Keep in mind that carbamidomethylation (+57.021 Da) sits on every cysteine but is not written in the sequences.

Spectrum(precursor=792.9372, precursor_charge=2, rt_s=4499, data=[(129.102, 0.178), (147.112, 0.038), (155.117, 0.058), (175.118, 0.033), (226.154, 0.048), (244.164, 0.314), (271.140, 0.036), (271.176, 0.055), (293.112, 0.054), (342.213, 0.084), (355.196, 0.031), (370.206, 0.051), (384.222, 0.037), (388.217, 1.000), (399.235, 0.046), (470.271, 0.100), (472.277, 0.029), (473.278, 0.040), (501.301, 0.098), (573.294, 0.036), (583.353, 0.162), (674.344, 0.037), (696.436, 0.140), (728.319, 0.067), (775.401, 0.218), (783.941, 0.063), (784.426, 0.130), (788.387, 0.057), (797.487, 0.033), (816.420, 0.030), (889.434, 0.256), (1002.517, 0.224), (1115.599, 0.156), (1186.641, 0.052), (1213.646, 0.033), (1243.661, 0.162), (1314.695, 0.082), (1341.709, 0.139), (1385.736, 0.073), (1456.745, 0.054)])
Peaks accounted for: {"147.112": "y_1 +K", "244.164": "y_2 +P", "573.294": "y_5 +NSQ", "674.344": "y_6 +T", "788.387": "y_7 +N", "889.434": "y_8 +T", "1002.517": "y_9 +I", "1115.599": "y_10 +L", "1186.641": "y_11 +A", "1243.661": "y_12 +G", "1314.695": "y_13 +A", "1385.736": "y_14 +A", "271.176": "b_3 +KAA", "342.213": "b_4 +A", "399.235": "b_5 +G", "470.271": "b_6 +A", "583.353": "b_7 +L", "696.436": "b_8 +I", "797.487": "b_9 +T", "1213.646": "b_13", "1341.709": "b_14 +Q", "129.102": "y_1-H2O", "226.154": "y_2-H2O", "355.196": "y_3-NH3", "784.426": "parent-NH3++", "271.140": "internal-AAAG"}
Suggested sequence: KAAAGALITNTNSQPK - secure, 99%
Modifications: none | Chemical formula: C67H117N21O23 | Theoretical neutral mass: 1583.8631 Da | Error: -2.1 ppm | Intensity explained: 60% | Cleavages seen: 13 of 15 | Precursor neutral mass: 1583.860 Da | Peptide ends: one end was not made by the enzyme

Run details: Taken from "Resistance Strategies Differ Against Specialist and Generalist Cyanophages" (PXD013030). The sample: organism: Synechococcus; treatment: cyanophage infection. The peptides result from digestion with trypsin. The peptide ions were fragmented by HCD; the mass spectrometer was Q Exactive.